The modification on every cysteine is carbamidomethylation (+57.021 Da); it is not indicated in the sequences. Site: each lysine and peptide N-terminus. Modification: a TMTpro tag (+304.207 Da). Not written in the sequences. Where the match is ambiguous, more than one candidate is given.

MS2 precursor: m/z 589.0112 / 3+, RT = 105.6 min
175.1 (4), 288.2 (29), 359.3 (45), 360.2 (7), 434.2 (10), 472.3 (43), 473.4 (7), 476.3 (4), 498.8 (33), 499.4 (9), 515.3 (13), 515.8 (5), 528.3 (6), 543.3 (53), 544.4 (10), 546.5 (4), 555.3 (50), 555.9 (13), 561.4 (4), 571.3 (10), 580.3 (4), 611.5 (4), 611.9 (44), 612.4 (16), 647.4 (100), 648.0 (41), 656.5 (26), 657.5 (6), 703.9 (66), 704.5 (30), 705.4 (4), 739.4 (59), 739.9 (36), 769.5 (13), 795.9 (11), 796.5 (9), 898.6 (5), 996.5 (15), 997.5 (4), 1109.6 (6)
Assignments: 647.4: b4 or b10++, 703.9: b11++, 739.4: b12++, 543.3: y5, 555.3: b8++, 359.3: y3, 611.9: b9++, 472.3: y4, 498.8: b7++, 704.5: b5, 288.2: y2, 656.5: y6, 996.5: b7, 769.5: y7, 795.9: b13++, 434.2: b6++, 544.4: y5 M+1, 360.2: y3 M+1, 1109.6: b8, 657.5: y6 M+1, 898.6: y8, 546.5: b8-H2O++, 997.5: b7 M+1, 705.4: b5 M+1, 175.1: y1
Proposed peptide: GEGVGYELLALALR (0.99)
Chemical formula: C74[13C]7H134N18[15N]2O23
Calculated monoisotopic mass: 1764.0106 Da
Mass error: +0.6 ppm
Intensity explained: 79%
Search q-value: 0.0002
Precursor neutral mass: 1764.012 Da

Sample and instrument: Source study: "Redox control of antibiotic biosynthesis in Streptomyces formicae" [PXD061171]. The specimen is from Streptomyces formicae. Sample details: material: whole-cell biomass; medium: SFM agar; time: 5 days growth. Peptides were generated by digestion with trypsin. MS/MS on Orbitrap Eclipse, fragmentation by CID. Low-resolution MS/MS; allow 0.5 m/z on fragment masses.